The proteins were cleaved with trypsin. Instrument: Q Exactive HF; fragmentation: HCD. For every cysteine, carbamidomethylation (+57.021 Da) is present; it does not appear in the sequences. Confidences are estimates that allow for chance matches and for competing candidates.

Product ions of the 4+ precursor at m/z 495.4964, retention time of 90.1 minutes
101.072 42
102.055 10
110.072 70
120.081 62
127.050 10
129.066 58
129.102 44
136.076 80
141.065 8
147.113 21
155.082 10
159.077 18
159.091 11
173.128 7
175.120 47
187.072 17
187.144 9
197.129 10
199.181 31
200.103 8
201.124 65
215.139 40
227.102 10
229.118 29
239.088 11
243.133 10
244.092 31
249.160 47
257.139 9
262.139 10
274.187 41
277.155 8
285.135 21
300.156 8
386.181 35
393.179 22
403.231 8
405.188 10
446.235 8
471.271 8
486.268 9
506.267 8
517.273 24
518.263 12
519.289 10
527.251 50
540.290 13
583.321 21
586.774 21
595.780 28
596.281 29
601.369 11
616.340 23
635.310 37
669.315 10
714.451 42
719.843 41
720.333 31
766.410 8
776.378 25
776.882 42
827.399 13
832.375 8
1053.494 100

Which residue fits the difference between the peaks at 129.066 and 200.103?
The separation is 71.037, consistent with alanine (A) at residue mass 71.037.

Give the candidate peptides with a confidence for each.
AGADLITFHPEASEHIDR
ID confidence: firm, 99%

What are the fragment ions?
175.120 (y1) | 403.231 (y3) | 540.290 (y4) | 827.399 (y7) | 1053.494 (y9) | 527.251 (y9^2+) | 595.780 (y10^2+) | 669.315 (y11^2+) | 719.843 (y12^2+) | 776.378 (y13^2+) | 129.066 (b2) | 200.103 (b3) | 720.333 (b14^2+) | 262.139 (y4-NH3^2+) | 586.774 (y10-H2O^2+) | 101.072 (a2) | 244.092 (int(GAD)) | 300.156 (int(ADL)) | 386.181 (int(TFH)) | 102.055 (imm(E)) | 110.072 (imm(H)) | 120.081 (imm(F)) | 596.281 (y10^2+ M+1) | 776.882 (y13^2+ M+1)

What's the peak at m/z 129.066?
The m/z 129.066 peak is b2, meaning the first 2 residues (AG), charge 1+.

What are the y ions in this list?
y1, y3, y4, y7, y9, y10, y11, y12 and y13.